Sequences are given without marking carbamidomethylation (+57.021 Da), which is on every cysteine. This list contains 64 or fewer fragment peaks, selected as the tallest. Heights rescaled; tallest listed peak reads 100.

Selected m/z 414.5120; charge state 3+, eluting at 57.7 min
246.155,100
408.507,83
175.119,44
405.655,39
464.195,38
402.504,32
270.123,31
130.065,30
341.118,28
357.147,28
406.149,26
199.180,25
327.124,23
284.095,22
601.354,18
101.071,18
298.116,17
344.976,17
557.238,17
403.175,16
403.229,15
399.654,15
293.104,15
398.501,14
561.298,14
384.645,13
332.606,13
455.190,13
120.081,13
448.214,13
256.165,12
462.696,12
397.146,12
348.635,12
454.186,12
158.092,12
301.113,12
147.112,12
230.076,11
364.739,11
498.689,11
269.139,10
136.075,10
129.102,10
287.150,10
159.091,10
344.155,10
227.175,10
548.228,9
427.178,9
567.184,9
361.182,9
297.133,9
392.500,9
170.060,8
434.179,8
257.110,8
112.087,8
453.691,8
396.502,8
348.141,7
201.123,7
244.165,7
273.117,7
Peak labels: y(1)+ +R (175.119) | y(2)+ +A (246.155) | y(3)+ +D (361.182) | y(4)+ +S (448.214) | y(5)+ +L (561.298) | y(8)++ +VD[Cation:Ca]N (464.195) | y(9)++ +W (557.238) | b(4)+ (567.184) | y(1)-NH3+ (158.092) | y(3)-NH3+ (344.155) | y(7)-H2O++ (405.655) | y(7)-NH3++ (406.149) | y(8)-H2O++ (455.190) | y(9)-H2O++ (548.228) | b(2)-H2O+ (297.133) | b(2)-NH3+ (298.116) | a(1)+ (101.071) | a(2)+ (287.150) | precursor-H2O+++ (408.507) | int(LS) (201.123) | R-NH3 immonium (112.087) | W immonium (159.091)
Top hit: QWVDNLSDAR, carrying a calcium ion in place of two protons (+37.947 Da) at an undetermined site
Certainty: fairly confident
Other possibilities: none close
Observed mass: 1240.514 Da

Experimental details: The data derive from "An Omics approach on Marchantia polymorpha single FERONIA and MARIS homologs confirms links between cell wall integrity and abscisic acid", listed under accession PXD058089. Biological source: Marchantia polymorpha. Proteolytic enzyme: trypsin. Spectra were recorded on Q Exactive Plus using HCD fragmentation.